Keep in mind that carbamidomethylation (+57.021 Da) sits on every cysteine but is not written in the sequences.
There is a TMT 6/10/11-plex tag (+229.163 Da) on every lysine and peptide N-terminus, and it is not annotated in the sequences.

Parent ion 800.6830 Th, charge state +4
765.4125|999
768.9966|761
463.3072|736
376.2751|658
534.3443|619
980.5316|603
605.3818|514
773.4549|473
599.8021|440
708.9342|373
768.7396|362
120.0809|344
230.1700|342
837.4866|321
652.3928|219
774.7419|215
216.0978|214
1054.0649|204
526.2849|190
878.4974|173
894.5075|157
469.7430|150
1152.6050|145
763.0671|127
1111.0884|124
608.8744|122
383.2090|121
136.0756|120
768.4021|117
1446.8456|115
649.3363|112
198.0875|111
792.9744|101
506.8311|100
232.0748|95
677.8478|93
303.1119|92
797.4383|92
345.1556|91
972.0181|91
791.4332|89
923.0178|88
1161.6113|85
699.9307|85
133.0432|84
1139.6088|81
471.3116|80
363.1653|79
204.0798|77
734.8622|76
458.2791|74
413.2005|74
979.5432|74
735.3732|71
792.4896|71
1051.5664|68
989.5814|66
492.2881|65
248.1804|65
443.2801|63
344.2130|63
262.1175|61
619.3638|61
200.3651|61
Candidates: {"TGKPVAGFSIEQNGDFNTICAASK": "99%"}
Elemental formula: C132[13C]12H230N33[15N]3O43S; Calculated monoisotopic mass: 3198.6952 Da; Mass error: +2.4 ppm; Explained intensity: 68%; Protein: D-galactarate dehydratase (DQK91_14340, A0A6P1ZDD1); Neutral mass: 3198.703 Da
Fragment matches: [(376.28, "y1 +K"), (463.31, "y2 +S"), (534.34, "y3 +A"), (605.38, "y4 +A"), (765.41, "y5 +C"), (383.21, "y5^2"), (878.50, "y6 +I"), (979.54, "y7 +T"), (471.31, "b5^2"), (506.83, "b6^2 +A"), (608.87, "b8^2 +GF"), (652.39, "b9^2 +S"), (708.93, "b10^2 +I"), (773.45, "b11^2 +E"), (837.49, "b12^2 +Q"), (894.51, "b13^2 +N"), (923.02, "b14^2 +G"), (980.53, "b15^2 +D"), (1054.06, "b16^2 +F"), (1111.09, "b17^2 +N"), (1161.61, "b18^2 +T"), (699.93, "b10-H2O^2"), (972.02, "b15-NH3^2"), (1152.61, "b18-H2O^2"), (198.09, "int NT-H2O"), (204.08, "int CA-CO"), (216.10, "int NT"), (232.07, "int CA"), (262.12, "int FN"), (303.11, "int CAA"), (345.16, "int FNT-H2O"), (363.17, "int FNT"), (120.08, "imm. F"), (133.04, "imm. C(cam)"), (230.17, "tag ion")]

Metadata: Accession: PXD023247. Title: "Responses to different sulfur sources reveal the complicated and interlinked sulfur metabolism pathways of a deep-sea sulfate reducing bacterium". The material is from Oceanidesulfovibrio marinus. Recorded for this sample: run type: fraction series; strain: CS1; material: cells. The enzyme used for digestion was trypsin. Mass spectrometer: Q Exactive Plus. Fragmentation method: HCD.